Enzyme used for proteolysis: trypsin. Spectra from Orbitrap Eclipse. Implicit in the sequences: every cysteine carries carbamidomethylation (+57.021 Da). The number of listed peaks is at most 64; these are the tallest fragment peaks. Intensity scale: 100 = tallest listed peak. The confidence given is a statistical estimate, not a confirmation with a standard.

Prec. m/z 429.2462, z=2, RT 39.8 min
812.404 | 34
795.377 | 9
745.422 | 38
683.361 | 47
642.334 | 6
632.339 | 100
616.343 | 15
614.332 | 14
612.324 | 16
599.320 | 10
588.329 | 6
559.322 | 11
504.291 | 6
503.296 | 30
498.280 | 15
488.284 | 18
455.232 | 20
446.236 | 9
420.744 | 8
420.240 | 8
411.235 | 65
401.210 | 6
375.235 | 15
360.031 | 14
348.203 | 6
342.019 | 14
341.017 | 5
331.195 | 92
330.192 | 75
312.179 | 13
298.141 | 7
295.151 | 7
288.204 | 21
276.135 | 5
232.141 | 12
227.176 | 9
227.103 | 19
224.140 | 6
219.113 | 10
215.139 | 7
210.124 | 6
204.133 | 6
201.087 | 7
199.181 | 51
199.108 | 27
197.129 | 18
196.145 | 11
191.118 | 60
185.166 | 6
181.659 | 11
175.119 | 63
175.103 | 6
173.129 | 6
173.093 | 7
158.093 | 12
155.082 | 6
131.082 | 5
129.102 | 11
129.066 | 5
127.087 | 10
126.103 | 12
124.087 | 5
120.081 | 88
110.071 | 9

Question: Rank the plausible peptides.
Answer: {"QLQAEIR": "probable, 95%"}

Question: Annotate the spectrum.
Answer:
  175.119 y1
  288.204 y2
  488.284 y4
  616.343 y5
  158.093 y1-NH3
  599.320 y5-NH3
  420.744 precursor-H2O(2+) isotope
  420.240 precursor-H2O(2+)
  224.140 b2-H2O
Likely co-fragmented peptide: AFGTPEANSVHR (3+, m/z 429.21): b2 219.113, b3 276.135, y2 312.179, y4 498.280, y5 612.324, y6 683.361, y7 812.404